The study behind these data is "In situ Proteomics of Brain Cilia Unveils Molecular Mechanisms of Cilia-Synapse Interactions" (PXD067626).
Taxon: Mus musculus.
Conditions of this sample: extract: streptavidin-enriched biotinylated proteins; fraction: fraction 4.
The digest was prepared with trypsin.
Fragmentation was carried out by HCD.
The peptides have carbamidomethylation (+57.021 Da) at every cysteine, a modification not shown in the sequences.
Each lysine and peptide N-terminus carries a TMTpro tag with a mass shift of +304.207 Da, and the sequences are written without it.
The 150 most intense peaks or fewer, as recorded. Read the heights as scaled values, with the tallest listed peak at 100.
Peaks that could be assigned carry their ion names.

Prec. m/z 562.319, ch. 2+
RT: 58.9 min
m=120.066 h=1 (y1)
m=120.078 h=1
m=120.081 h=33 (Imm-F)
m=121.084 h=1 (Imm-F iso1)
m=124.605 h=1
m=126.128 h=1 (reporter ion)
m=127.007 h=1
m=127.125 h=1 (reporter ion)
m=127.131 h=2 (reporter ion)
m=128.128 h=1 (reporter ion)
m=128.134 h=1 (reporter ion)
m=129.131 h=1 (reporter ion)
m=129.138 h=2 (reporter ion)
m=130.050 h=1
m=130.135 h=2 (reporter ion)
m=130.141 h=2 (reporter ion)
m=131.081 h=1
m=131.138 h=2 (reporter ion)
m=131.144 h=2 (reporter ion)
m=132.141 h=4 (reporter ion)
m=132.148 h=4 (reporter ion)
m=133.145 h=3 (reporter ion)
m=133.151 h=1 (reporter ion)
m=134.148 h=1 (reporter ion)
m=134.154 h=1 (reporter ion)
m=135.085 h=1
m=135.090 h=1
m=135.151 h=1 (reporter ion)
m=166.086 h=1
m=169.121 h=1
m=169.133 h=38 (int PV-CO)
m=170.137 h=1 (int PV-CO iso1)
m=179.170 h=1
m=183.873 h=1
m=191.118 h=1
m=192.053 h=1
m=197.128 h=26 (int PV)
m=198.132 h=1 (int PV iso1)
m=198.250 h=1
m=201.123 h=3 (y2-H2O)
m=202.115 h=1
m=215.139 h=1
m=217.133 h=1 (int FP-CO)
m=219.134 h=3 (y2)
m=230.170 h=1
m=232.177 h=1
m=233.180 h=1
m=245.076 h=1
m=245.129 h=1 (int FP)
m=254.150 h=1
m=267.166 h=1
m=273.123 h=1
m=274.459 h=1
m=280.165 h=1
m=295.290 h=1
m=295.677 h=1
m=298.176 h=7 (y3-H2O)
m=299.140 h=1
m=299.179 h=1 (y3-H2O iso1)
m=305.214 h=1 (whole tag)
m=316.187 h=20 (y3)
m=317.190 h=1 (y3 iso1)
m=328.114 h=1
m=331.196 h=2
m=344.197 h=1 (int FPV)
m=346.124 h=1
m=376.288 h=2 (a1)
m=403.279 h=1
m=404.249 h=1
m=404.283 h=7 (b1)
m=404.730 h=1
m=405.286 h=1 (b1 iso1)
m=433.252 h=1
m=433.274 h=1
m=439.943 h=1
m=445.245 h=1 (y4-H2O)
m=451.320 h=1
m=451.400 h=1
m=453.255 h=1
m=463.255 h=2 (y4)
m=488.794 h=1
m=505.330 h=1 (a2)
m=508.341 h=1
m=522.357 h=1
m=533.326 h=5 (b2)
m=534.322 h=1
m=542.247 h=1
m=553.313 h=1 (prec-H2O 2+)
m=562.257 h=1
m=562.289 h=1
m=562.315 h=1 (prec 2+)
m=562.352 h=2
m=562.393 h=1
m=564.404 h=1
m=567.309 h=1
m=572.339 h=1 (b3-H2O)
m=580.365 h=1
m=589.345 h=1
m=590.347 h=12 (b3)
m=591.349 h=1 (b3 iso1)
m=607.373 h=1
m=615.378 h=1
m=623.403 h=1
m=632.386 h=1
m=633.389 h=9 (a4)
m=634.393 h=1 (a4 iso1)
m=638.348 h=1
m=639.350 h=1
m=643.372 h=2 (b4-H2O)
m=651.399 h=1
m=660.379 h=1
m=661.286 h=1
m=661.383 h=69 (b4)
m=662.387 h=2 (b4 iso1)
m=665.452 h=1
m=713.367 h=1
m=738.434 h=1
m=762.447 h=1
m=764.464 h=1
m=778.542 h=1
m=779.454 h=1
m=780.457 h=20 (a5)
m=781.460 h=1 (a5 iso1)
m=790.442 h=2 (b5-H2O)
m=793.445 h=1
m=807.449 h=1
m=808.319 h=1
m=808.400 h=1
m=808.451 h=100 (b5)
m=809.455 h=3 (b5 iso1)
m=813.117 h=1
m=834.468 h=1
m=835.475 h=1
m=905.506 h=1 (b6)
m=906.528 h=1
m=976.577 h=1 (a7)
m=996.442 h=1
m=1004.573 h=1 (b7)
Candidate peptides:
1) VEGAFPVT (0.99)
Molecular formula: C46[13C]7H83N9[15N]2O15
Theoretical neutral mass: 1122.6246 Da
Backbone bonds with an ion: 7 of 7
From protein: Isocitrate dehydrogenase [NAD] subunit, mitochondrial (Idh3b, Q91VA7)
Position in protein: 44-51
Protein's organism: Mus musculus
Precursor neutral mass: 1122.623 Da
Specificity: one end was not made by the enzyme
Residues the ladder does not order: none